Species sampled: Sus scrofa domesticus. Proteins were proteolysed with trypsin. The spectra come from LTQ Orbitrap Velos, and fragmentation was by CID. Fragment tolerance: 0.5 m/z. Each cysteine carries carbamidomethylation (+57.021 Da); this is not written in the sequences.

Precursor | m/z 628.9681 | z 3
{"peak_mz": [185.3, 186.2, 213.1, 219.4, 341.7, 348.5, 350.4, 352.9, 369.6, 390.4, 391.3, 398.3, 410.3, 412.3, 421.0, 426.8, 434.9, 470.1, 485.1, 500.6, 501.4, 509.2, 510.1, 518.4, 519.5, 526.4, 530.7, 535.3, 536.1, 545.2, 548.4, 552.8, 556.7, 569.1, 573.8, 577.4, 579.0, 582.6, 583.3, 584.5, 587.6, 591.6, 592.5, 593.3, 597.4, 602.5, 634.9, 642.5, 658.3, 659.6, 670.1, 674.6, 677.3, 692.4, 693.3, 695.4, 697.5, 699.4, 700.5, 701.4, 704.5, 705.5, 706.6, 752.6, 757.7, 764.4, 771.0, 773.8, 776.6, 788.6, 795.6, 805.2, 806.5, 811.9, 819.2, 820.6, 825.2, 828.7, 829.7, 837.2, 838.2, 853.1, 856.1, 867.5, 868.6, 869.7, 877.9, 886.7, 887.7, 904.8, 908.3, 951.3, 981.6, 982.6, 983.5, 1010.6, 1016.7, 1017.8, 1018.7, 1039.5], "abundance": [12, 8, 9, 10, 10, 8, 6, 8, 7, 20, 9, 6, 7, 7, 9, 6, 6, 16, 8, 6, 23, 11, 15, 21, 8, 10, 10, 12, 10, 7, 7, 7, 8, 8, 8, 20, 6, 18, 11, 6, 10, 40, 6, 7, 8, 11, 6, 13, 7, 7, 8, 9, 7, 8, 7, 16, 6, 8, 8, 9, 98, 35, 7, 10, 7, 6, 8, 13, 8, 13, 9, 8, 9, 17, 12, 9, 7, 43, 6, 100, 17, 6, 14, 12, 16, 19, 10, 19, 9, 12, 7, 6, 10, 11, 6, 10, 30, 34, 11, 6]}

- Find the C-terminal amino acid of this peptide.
  It is lysine (K).

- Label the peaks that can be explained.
  - 390.4: y3+
- 518.4: y4+
- 704.5: y5+
- 867.5: y6+
- 981.6: y7+
- 593.3: y9++
- 837.2: y13++
- 886.7: y14++
- 757.7: b7+
- 510.1: b9++
- 582.6: b10-H2O++
- 185.3: a2+
- 591.6: b10++ or y14+++
- 519.5: y4+ M+1
- 705.5: y5+ M+1

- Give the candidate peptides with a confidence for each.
  IVKETEGM(+15.99)NYWQGWK [99%]

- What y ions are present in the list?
  y3, y4, y5, y6, y7, y9, y13 and y14.